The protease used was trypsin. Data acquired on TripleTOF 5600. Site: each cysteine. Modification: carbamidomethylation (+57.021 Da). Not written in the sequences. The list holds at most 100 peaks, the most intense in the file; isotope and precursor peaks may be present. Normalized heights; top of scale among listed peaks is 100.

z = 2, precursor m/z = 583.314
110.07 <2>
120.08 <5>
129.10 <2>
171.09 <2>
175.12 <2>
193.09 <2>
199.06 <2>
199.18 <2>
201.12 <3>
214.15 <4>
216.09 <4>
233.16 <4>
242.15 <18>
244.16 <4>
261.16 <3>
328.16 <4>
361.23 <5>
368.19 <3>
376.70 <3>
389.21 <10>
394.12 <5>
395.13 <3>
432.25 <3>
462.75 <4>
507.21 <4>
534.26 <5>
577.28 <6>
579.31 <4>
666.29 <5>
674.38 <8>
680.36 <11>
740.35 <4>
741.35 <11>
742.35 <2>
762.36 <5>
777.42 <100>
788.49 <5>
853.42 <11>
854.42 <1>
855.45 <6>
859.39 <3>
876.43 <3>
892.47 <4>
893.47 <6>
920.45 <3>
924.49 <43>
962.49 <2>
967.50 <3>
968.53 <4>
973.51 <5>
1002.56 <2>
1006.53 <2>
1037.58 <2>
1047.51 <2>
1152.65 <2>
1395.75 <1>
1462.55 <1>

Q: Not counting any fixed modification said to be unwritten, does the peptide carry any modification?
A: No, nothing to report.

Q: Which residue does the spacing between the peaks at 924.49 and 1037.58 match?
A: Subtraction gives 113.09, which matches the residue mass of leucine or isoleucine (L/I) (113.08).

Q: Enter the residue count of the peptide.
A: Its length is 11 residues.

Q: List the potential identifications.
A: {"GAIFPTFTSPK": "confident"}

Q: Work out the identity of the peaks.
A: 777.42 (y7), 924.49 (y8), 242.15 (b3), 680.36 (y6), 389.21 (b4), 120.08 (imm(F)), 534.26 (internal PTFTS), 361.23 (a4), 244.16 (y2), 462.75 (y8^2), 579.31 (y5), 432.25 (y4), 1037.58 (y9)